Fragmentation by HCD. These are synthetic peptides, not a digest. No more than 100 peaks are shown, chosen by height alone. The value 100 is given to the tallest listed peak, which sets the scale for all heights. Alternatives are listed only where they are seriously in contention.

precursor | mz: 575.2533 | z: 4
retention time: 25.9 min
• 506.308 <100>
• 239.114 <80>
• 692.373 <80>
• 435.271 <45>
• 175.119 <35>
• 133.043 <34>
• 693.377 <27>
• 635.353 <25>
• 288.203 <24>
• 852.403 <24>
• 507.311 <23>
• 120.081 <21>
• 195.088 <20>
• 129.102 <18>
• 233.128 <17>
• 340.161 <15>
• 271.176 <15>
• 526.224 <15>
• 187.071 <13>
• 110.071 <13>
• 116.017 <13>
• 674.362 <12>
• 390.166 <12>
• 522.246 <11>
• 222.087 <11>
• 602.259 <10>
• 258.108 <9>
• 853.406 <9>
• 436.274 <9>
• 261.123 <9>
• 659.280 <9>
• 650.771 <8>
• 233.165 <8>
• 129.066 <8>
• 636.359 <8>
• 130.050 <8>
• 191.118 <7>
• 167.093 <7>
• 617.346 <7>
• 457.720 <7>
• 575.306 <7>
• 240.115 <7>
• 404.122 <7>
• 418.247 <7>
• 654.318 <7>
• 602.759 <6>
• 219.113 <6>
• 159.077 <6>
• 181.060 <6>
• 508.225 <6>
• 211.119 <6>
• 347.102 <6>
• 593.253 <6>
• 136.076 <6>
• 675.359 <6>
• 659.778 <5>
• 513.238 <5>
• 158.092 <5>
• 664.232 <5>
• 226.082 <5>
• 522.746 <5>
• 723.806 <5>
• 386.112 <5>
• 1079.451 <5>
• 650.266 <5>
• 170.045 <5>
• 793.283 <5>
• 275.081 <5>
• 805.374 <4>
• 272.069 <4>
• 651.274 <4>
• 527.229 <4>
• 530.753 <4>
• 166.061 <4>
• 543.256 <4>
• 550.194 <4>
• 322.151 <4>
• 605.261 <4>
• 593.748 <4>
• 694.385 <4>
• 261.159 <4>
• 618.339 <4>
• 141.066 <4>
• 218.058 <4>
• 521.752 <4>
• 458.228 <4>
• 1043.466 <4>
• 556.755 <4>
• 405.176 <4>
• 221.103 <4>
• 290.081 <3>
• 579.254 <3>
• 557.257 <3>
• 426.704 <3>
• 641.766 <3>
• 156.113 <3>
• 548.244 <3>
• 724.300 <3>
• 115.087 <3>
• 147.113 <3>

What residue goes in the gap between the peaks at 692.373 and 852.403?
Gap: 160.030 | Match: cysteine (C) with carbamidomethylation | Residue mass: 160.031

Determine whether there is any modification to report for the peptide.
Yes, modified as follows: carbamidomethylation on C10 and carbamidomethylation on C13.

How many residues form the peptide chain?
Number of residues: 19.

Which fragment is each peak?
y1 175.119; y2 288.203; y3 435.271; y4 506.308; y5 635.353; y6 692.373; y7 852.403; y7^2 426.704; y9^2 548.244; b2 239.114; b3 340.161; b5 526.224; b6 654.318; b8^2 457.720; b9^2 522.246; b10^2 602.259; b11^2 659.280; b12^2 723.806; y1-NH3 158.092; y2-NH3 271.176; y3-NH3 418.247; y5-H2O 617.346; y6-H2O 674.362; b2-H2O 221.103; b3-H2O 322.151; b9-H2O^2 513.238; b10-H2O^2 593.253; b11-NH3^2 650.771; a2 211.119; int TG-H2O 141.066; int TG 159.077; int GE 187.071; int AF-CO 191.118; int C(+57.02)G 218.058; int AF 219.113; int PY-CO 233.128; int FI-CO 233.165; int GEA 258.108; int PY 261.123; int FI 261.159; int EC(+57.02)-H2O 272.069; int C(+57.02)N 275.081; int EC(+57.02) 290.081; int EC(+57.02)G 347.102; int EC(+57.02)N-H2O 386.112; int PYE 390.166; int EC(+57.02)N 404.122; int GEAF 405.176; int PYEC(+57.02) 550.194; int PYEC(+57.02)NE 793.283; immonium H 110.071; immonium F 120.081; immonium C(cam) 133.043; immonium Y 136.076; b2 isotope 240.115; y3 isotope 436.274; y4 isotope 507.311; b9^2 isotope 522.746; b5 isotope 527.229; b10^2 isotope 602.759; y5 isotope 636.359; b11-NH3^2 isotope 651.274; b11^2 isotope 659.778; y6 isotope 693.377; y6 2nd isotope 694.385; y7 isotope 853.406

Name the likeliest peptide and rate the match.
THTGEKPYEC(+57.02)NEC(+57.02)GEAFIR
Assignment confidence: 99%

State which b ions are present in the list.
b2, b3, b5, b6, b8, b9, b10, b11 and b12.